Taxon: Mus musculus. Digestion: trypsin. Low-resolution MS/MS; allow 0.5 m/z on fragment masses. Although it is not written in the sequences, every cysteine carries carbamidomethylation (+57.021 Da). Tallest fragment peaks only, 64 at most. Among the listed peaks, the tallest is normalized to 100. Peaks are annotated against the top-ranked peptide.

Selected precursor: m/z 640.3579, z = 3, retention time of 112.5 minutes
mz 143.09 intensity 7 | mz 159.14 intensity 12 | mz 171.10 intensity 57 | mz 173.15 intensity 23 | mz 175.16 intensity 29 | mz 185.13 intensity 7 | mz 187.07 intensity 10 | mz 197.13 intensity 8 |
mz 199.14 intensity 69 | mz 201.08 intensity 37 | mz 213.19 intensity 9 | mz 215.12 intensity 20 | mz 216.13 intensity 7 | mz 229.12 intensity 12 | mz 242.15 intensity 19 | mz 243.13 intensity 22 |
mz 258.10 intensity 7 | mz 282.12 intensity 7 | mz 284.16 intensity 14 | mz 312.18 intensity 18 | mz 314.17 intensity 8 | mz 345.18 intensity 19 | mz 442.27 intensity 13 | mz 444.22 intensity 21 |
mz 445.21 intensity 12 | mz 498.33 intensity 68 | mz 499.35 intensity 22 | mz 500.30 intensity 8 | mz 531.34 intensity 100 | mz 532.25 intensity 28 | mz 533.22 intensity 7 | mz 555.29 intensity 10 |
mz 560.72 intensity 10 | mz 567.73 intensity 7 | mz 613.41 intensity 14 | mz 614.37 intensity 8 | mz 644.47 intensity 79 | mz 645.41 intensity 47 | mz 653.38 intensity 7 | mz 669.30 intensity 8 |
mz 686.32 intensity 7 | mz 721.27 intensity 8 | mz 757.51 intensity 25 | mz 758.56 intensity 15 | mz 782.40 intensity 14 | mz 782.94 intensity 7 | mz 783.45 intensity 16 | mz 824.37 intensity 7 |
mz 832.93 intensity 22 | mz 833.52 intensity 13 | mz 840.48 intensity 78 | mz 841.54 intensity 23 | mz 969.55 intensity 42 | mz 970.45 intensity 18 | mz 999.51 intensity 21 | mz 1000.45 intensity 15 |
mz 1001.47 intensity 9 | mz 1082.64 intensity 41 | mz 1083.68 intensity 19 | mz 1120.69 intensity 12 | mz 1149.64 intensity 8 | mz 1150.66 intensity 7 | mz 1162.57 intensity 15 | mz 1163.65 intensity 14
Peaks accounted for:
173.15 y3++ or a2
175.16 y1
201.08 b2
229.12 y2-NH3
314.17 b3
345.18 y3
442.27 b4
444.22 y4
531.34 y5
532.25 y5 iso1
555.29 b5
644.47 y6
757.51 y7
758.56 y7 iso1
999.51 b9
1000.45 b9 iso1
1149.64 y10
1150.66 y10 iso1
1162.57 b10
1163.65 b10 iso1
Best hit: AEIQLSKNDYIISVVAR (almost certain, 99%)
PTMs: none
Molecular formula: C85H143N23O27
Monoisotopic mass: 1918.0524 Da
Bond coverage: 12 of 16
Order taken from the database: A1-E2, S6-K7, N8-D9, V15-A16